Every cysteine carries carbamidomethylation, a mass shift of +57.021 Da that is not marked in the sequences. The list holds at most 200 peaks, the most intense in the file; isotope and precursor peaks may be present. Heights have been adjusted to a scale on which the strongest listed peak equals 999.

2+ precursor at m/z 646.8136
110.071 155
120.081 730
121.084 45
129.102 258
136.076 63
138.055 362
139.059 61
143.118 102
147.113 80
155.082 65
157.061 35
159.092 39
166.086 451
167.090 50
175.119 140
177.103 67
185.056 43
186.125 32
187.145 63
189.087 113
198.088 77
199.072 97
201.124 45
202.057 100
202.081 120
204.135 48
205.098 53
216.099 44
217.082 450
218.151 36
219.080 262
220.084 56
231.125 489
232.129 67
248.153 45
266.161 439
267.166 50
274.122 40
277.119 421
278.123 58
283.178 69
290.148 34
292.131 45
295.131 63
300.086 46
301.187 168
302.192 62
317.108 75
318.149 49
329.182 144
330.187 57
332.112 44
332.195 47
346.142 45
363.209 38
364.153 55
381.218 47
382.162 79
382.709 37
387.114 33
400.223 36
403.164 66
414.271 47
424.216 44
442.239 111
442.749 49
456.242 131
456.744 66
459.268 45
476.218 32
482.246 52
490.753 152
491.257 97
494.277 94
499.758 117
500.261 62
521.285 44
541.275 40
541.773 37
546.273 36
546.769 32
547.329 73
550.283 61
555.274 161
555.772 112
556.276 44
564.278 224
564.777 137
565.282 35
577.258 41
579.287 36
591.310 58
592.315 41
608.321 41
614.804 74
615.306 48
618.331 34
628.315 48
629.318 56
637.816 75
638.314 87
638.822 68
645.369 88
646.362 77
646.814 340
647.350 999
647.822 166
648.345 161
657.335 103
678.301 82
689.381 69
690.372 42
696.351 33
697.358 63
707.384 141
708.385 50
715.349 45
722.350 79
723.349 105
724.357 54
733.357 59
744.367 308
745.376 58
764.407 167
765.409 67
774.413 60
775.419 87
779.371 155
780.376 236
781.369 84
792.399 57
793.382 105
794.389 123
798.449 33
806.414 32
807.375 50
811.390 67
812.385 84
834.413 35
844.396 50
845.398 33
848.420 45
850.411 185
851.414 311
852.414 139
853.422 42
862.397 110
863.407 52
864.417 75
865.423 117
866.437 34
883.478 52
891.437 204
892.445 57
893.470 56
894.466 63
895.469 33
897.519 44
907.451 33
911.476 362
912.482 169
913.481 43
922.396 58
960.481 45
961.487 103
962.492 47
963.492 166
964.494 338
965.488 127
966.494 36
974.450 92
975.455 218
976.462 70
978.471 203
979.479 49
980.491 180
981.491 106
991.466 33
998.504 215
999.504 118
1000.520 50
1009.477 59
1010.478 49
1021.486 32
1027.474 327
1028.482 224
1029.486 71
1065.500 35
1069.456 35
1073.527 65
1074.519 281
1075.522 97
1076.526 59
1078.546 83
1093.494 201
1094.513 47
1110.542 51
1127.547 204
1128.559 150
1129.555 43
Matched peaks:
* 166.086 = y1
* 295.131 = y2
* 382.162 = y3
* 1027.474 = y10
* 266.161 = b2
* 521.285 = b5
* 608.321 = b6
* 707.384 = b7
* 764.407 = b8
* 382.709 = b8++
* 911.476 = b9
* 456.242 = b9++
* 998.504 = b10
* 499.758 = b10++
* 1127.547 = b11
* 564.278 = b11++
* 277.119 = y2-H2O
* 364.153 = y3-H2O
* 248.153 = b2-H2O
* 689.381 = b7-H2O
* 893.470 = b9-H2O
* 980.491 = b10-H2O
* 490.753 = b10-H2O++
* 555.274 = b11-H2O++
* 883.478 = a9
* 637.816 = precursor-H2O++
* 646.814 = precursor++
* 292.131 = int. GFS
* 110.071 = imm(H)
* 120.081 = imm(F)
* 121.084 = imm(F) isotope
* 167.090 = y1 isotope
* 267.166 = b2 isotope
* 278.123 = y2-H2O isotope
* 456.744 = b9++ isotope
* 491.257 = b10-H2O++ isotope
* 500.261 = b10++ isotope
* 555.772 = b11-H2O++ isotope
* 556.276 = b11-H2O++ 2nd isotope
* 564.777 = b11++ isotope
* 565.282 = b11++ 2nd isotope
* 638.314 = precursor-H2O++ isotope
* 708.385 = b7 isotope
* 765.409 = b8 isotope
* 894.466 = b9-H2O isotope
* 895.469 = b9-H2O 2nd isotope
* 912.482 = b9 isotope
* 913.481 = b9 2nd isotope
* 981.491 = b10-H2O isotope
* 999.504 = b10 isotope
* 1028.482 = y10 isotope
* 1029.486 = y10 2nd isotope
* 1128.559 = b11 isotope
* 1129.555 = b11 2nd isotope
Best hit: KHPGTSVGFSEF
P(correct): 99%
Next best: none
Elemental formula: C59H85N15O18
Monoisotopic mass: 1291.6197 Da
Precursor mass error: -5.5 ppm
Matched intensity: 35%
Backbone bonds with an ion: 8 of 11
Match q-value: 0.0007
Precursor neutral mass: 1291.613 Da
Peptide ends: one end was not made by the enzyme
Order not shown by the fragments: K1-H2, P3-T5

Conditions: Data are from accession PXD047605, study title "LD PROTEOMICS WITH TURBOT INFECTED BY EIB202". In terms of species, the sample is from Scophthalmus maximus. The sample: material: liver lipid droplets; time: 48 hours post-injection; treatment: PBS injection (control). Proteins were proteolysed with trypsin. MS instrument: Q Exactive HF | fragmentation: HCD.